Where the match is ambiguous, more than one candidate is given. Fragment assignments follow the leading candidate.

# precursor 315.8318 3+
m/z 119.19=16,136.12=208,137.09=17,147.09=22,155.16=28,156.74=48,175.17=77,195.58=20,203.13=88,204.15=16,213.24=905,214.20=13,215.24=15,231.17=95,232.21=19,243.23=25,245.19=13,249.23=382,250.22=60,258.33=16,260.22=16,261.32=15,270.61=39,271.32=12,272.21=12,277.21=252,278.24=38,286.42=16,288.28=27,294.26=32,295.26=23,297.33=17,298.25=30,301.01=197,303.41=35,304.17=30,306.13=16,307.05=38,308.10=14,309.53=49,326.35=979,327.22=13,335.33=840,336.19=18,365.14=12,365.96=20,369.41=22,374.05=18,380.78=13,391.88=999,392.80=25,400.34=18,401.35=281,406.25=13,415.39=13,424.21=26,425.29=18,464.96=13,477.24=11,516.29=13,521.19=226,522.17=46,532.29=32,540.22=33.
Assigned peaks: 136.12 is Imm-Y | 175.17 is y1 | 213.24 is y3^2 | 249.23 is a2 | 270.61 is y4^2 | 277.21 is b2 | 326.35 is y5-H2O^2 | 335.33 is y5^2 | 391.88 is y6^2 | 521.19 is b4 | 522.17 is b4 M+1 | 540.22 is y4
Proposed sequence: YLEDLHR (prob. 99%)
Chemical formula: C42H64N12O13
Calculated monoisotopic mass: 944.4716 Da
Mass error: +2.1 ppm
Cleavages seen: 5 of 6
Measured neutral mass: 944.474 Da
Order not shown by the fragments: L5-H6

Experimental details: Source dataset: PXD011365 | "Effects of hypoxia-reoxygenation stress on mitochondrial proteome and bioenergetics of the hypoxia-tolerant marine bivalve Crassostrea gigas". Origin (species): Magallana gigas. Sample conditions: material: gill mitochondria; extract: phosphoprotein-enriched mitochondrial proteins. Proteolytic enzyme: trypsin. The fragment scans are low resolution (about ±0.5 m/z).